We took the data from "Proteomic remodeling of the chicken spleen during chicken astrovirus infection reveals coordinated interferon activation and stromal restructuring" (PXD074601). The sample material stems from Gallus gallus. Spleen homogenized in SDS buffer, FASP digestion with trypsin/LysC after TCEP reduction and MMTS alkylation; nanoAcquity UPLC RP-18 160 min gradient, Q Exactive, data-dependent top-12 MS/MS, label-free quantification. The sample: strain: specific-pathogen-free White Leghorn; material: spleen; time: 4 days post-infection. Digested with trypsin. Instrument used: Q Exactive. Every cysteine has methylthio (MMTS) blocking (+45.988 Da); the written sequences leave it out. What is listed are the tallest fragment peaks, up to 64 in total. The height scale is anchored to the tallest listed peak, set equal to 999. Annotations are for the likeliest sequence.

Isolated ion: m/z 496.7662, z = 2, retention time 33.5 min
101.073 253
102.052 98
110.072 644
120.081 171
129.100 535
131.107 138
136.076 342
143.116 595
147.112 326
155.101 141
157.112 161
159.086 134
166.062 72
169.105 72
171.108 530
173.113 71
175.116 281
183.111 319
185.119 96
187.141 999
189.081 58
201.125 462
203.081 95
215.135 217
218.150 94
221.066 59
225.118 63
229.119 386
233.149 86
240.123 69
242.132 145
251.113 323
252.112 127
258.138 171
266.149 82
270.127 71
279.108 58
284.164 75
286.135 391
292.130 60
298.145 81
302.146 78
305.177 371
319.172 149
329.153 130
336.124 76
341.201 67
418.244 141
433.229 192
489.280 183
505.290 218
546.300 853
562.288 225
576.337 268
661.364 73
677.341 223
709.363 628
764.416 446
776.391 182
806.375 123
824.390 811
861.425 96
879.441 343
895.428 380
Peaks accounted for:
y(1) +K: 147.11
y(2) +A: 218.15
y(3) +S: 305.18
y(5) +SI: 505.29
y(6) +A: 576.34
y(8) +ST: 764.42
y(9) +D: 879.44
b(2) +LD: 229.12
y(9)-18: 861.43
b(3)-18: 298.15
a(2): 201.13
Interpretation: LDSTASISAK 99%
Chemical formula: C41H73N11O17
Mass error: -0.7 ppm
Share of listed intensity explained: 20%
Bond coverage: 7 of 9
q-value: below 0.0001
Order not shown by the fragments: S3-T4, S6-I7